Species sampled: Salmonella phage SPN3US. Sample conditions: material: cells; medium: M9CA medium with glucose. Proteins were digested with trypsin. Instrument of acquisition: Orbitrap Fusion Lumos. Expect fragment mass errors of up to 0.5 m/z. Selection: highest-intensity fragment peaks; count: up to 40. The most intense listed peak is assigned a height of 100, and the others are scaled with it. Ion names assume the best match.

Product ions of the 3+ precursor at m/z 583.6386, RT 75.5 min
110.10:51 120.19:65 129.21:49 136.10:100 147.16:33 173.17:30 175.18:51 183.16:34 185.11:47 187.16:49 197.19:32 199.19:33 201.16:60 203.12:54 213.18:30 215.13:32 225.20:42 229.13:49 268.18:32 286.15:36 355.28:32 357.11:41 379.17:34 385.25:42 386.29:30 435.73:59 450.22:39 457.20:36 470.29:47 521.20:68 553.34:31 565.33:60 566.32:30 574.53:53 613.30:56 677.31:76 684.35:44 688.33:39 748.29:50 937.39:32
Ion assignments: y_1 = 175.18 | a_2 = 201.16 | b_2 = 229.13 | b_3 = 357.11 | y_3 = 379.17 | y_4 = 450.22 | y_5 = 521.20 | b_11^2 = 565.33 | y_7 = 677.31 | b_6 = 688.33 | y_8 = 748.29
Putative peptide: VEQALM[+15.9949]VTIAGVAAGM[+15.9949]R, 0.99
Modified residues: oxidation on M6 and oxidation on M16; Elemental formula: C73H129N21O24S2; Calculated mass: 1747.8961 Da; Matched intensity: 31%; Backbone bonds with an ion: 10 of 16; Neutral mass: 1747.894 Da